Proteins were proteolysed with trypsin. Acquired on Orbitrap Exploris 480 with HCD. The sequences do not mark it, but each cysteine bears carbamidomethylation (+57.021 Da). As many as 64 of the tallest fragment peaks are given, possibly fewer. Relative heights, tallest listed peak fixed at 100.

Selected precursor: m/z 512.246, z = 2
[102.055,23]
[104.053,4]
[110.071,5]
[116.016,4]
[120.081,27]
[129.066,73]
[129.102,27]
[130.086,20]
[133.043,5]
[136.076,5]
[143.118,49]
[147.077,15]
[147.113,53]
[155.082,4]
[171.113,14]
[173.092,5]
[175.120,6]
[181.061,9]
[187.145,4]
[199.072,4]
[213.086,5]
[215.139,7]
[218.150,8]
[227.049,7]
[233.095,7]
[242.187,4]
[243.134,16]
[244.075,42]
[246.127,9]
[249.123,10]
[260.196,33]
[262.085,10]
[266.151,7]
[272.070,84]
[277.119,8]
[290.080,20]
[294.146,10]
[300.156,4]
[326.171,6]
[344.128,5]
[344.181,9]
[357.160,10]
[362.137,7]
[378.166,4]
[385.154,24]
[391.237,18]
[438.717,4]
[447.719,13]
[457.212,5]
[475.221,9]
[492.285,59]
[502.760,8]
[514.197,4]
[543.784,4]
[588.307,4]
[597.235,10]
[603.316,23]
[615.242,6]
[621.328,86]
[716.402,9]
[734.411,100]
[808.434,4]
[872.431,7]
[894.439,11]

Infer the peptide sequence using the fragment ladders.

For the precursor at m/z 512.246 in charge state 2+, the neutral mass is 1022.477 Da.

Stepping through the y ions from the C-terminus, beginning from water plus a proton (19.018):
y1 147.113: +128.095 = K
y2 260.196: +113.083 = L/I
y3 391.237: +131.041 = M
y4 492.285: +101.048 = T
y5 621.328: +129.043 = E
y6 734.411: +113.083 = L/I
y7 894.439: +160.028 = C(+57.02)
Last y -> MH+ (whole peptide): 129.05 = E

matched_peptide = ECLETMLK; calculated_mass = 1022.478 Da. The mass differences alone cannot distinguish L from I.

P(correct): 99%
Annotation:
147.113 y_1
260.196 y_2
391.237 y_3
492.285 y_4
621.328 y_5
734.411 y_6
894.439 y_7
447.719 y_7 2+
290.080 b_2
129.102 y_1-H2O
130.086 y_1-NH3
242.187 y_2-H2O
603.316 y_5-H2O
716.402 y_6-H2O
438.717 y_7-H2O 2+
272.070 b_2-H2O
385.154 b_3-H2O
514.197 b_4-H2O
615.242 b_5-H2O
102.055 a_1
262.085 a_2
215.139 int LE-CO
233.095 int TM
243.134 int LE
326.171 int LET-H2O
344.128 int ETM-H2O
344.181 int LET
362.137 int ETM
475.221 int LETM
104.053 M immonium
133.043 C(cam) immonium